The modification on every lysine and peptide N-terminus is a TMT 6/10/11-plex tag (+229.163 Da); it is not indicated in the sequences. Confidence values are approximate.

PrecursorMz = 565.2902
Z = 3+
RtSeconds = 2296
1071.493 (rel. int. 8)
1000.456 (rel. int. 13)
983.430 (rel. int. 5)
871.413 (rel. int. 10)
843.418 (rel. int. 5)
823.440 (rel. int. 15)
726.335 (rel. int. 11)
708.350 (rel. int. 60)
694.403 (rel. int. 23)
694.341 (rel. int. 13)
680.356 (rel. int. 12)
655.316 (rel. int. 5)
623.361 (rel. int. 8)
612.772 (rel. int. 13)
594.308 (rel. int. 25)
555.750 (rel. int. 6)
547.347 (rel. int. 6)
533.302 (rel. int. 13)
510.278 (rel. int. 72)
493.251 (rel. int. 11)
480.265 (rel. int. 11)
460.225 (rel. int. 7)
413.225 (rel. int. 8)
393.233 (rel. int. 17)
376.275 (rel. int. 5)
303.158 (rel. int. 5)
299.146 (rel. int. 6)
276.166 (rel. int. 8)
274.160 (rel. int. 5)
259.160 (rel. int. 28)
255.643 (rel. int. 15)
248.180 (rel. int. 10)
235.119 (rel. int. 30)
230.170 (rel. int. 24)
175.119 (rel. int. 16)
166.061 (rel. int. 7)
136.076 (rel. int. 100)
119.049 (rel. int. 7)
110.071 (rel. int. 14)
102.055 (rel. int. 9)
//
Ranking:
* YSNNYEAIPHTR: confident, 99%
Formula: C72[13C]4H113N20[15N]O23
Calculated mass: 1692.8423 Da
Precursor error: +3.8 ppm
Explained intensity: 78%
Bonds covered: 11 of 11
Organism: Plasmodium falciparum
Measured neutral mass: 1692.849 Da
Interpreted peaks: imm(Y) 136.076 | y4 510.278 | b4 708.350 | int(PH) 235.119 | b3 594.308 | intact tag 230.170 | y6 694.403 | b1 393.233 | y1 175.119 | y7 823.440 | y4^2 255.643 | imm(H) 110.071 | b6 1000.456 | a4 680.356 | y4-17 493.251 | b2 480.265 | b5 871.413 | imm(E) 102.055 | y3 413.225 | b7 1071.493 | y5 623.361 | y2 276.166 | b6-17 983.430 | a5 843.418

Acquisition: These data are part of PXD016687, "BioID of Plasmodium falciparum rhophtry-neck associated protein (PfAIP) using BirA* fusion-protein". Organism(s): Plasmodium falciparum. Sample details: material: schizont-infected erythrocytes; genotype: PfAIP-2xFKBP-GFP with mCherry-FRB-BirA* ligase; extract: streptavidin enrichment of biotinylated proteins; method: TMT labelling, nanoLC-MS/MS Q Exactive Plus, positive DDA; mixed samples: rapalog-treated and untreated. The peptides come from proteins digested with trypsin.